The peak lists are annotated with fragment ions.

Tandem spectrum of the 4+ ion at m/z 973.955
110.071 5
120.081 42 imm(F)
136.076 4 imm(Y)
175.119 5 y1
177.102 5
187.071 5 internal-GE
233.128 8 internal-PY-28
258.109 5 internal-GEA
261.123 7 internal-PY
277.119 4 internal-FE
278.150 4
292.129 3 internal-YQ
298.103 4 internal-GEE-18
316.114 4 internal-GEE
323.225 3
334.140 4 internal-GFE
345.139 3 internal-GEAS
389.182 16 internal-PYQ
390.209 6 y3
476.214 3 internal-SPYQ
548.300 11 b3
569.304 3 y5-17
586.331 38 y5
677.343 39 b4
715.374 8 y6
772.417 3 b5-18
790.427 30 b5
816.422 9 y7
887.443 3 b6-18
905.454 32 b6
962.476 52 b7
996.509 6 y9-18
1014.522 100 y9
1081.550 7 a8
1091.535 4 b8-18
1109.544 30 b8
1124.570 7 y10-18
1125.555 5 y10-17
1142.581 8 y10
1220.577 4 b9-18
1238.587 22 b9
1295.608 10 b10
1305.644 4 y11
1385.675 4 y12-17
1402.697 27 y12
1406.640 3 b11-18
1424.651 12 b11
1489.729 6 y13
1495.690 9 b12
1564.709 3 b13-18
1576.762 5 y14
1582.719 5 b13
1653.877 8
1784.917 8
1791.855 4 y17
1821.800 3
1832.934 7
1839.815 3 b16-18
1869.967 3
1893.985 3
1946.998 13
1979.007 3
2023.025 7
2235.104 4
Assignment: (tmtpro)-GGEELDGFEGEASSTSMISGASSPYQPTTEPVSQR, probability 99%
Modified residues: a TMTpro tag on the N-terminus | Molecular formula: C157[13C]7H255N41[15N]2O64S | Backbone bonds with an ion: 23 of 34 | Protein: CKLF-like MARVEL transmembrane domain containing 4 (Cmtm4, A0ABK0L8K2) | Organism: Rattus norvegicus

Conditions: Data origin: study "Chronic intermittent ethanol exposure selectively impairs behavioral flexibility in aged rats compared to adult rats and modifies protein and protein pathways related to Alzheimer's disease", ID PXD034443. Sample: Rattus norvegicus. The digestion used trypsin. Mass spectrometer used: Q Exactive HF.